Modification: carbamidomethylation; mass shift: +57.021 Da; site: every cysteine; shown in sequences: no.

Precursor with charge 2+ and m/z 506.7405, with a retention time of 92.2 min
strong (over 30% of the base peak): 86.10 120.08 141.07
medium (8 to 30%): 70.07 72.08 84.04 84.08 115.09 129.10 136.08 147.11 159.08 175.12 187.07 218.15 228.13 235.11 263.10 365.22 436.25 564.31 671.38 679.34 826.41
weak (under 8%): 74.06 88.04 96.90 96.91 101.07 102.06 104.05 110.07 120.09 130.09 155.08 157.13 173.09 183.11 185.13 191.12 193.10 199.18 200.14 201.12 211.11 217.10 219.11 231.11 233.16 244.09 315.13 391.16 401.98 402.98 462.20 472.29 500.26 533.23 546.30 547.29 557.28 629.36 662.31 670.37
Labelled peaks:
84.04 → imm Q-NH3
84.08 → imm K-NH3
88.04 → imm D
101.07 → imm Q
120.08 → imm F
129.10 → y1-H2O
130.09 → y1-NH3
147.11 → y1
159.08 → a2
187.07 → b2
191.12 → int. AF-CO
200.14 → y2-H2O
201.12 → y2-NH3
218.15 → y2
219.11 → int. AF
235.11 → int. DF-CO
244.09 → int. DQ
263.10 → int. DF
315.13 → int. DQA
365.22 → y3
391.16 → int. FDQ
436.25 → y4
462.20 → int. FDQA
547.29 → y5-NH3
564.31 → y5
679.34 → y6
826.41 → y7
Peptide call: ADFDQAFAK
Confidence: near certain, 99%
Close rivals: none in contention
PTMs: none; Monoisotopic mass: 1011.4662 Da; Bond coverage: 7 of 8; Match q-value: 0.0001; Measured neutral mass: 1011.466 Da

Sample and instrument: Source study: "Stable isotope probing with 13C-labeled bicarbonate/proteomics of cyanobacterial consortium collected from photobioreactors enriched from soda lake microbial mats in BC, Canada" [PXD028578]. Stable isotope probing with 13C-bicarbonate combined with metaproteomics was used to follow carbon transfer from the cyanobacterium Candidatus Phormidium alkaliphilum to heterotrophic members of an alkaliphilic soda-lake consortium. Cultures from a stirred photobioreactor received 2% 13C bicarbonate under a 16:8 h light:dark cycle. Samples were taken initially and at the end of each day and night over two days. Conditions of this sample: organism: cyanobacterial consortium (Candidatus Phormidium alkaliphilum with heterotrophic bacteria); material: cell pellet; treatment: 13C-bicarbonate (2% 13C); setting: stirred photobioreactor, 16:8 h light:dark. Proteolysis: trypsin. Acquisition: HCD on Q Exactive.